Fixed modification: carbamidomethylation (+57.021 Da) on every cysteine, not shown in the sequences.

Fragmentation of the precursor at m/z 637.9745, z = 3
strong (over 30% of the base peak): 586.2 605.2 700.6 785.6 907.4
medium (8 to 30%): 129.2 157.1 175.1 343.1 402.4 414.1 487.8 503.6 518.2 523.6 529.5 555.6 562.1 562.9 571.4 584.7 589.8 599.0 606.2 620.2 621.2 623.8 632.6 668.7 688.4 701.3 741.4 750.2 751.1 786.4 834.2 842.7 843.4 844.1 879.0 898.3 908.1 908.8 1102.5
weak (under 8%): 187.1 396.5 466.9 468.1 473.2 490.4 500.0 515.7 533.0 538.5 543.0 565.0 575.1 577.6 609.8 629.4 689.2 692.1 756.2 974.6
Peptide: VGADAVCHGATGKGNDQVR
Reliability: 99%
Other contenders: none in contention
Calculated monoisotopic mass: 1910.9017 Da; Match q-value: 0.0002; Source protein: Argininosuccinate synthase (argG, A0A1S1P3R3); Location: 118-136; Organism: Methylorubrum extorquens; Precursor neutral mass: 1910.902 Da; Stretches of unproven order: T11-K13, G14-D16, Q17-V18
Ions assigned:
ion	m/z
y1 +R	175.1
y3 +QV	402.4
y6 +GND	688.4
y9 +TGK	974.6
y9++	487.8
y10++ +A	523.6
y11 +G	1102.5
y12++ +H	620.2
y13++ +C	700.6
y14++ +V	750.2
y15++ +A	785.6
y16++ +D	843.4
y17+++ +A	586.2
y18++ +G	907.4
y18+++	605.2
b2 +VG	157.1
b4 +AD	343.1
b5 +A	414.1
b16++	756.2
y11-H2O++	543.0
a2	129.2

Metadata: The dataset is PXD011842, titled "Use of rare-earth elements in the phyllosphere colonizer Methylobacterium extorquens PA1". Sample: Methylorubrum extorquens PA1. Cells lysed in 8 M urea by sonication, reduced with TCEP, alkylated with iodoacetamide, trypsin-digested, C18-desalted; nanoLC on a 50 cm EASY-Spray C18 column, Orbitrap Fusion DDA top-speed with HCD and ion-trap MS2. Sample details: strain: PA1; material: bacterial cells. Protein digestion was performed with trypsin. MS instrument: Orbitrap Fusion | fragmentation: HCD. Fragment tolerance: 0.5 m/z.